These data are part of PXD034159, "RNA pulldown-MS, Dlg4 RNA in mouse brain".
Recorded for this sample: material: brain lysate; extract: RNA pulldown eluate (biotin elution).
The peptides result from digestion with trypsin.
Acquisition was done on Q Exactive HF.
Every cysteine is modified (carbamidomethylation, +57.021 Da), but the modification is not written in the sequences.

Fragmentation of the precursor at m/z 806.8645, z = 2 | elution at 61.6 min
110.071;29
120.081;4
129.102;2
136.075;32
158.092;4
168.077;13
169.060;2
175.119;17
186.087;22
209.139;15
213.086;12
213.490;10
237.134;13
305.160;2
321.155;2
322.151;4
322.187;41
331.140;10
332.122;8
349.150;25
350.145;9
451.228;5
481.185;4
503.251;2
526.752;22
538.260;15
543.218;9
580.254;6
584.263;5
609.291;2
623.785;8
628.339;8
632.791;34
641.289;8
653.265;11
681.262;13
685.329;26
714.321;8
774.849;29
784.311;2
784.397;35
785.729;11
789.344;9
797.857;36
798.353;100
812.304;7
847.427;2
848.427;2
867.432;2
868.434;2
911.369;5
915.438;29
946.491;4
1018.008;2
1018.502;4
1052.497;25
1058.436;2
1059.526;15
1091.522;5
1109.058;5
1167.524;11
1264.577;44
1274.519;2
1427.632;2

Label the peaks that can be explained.
y1 175.119 | y2 322.187 | y3 451.228 | y4 538.260 | y5 685.329 | y6 784.397 | y7 915.438 | y8 1052.497 | y8^2 526.752 | y9 1167.524 | y9^2 584.263 | y10 1264.577 | y10^2 632.791 | y11 1427.632 | y11^2 714.321 | b2 186.087 | b3 349.150 | y2-NH3 305.160 | y10-H2O^2 623.785 | b2-H2O 168.077 | b2-NH3 169.060 | b3-H2O 331.140 | b3-NH3 332.122 | b5-H2O 543.218 | b6-NH3 681.262 | b7-NH3 812.304 | b8-NH3 911.369 | b9-NH3 1058.436 | b11-NH3 1274.519 | a2 158.092 | a3 321.155 | prec-H2O^2 797.857 | prec-NH3^2 798.353 | internal PD 213.086 | internal PDH 350.145 | internal PDHM 481.185 | internal PDHMV 580.254 | immonium H 110.071 | immonium F 120.081 | immonium Y 136.075

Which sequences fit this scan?
QGYPDHMVFSEFR, probability 0.99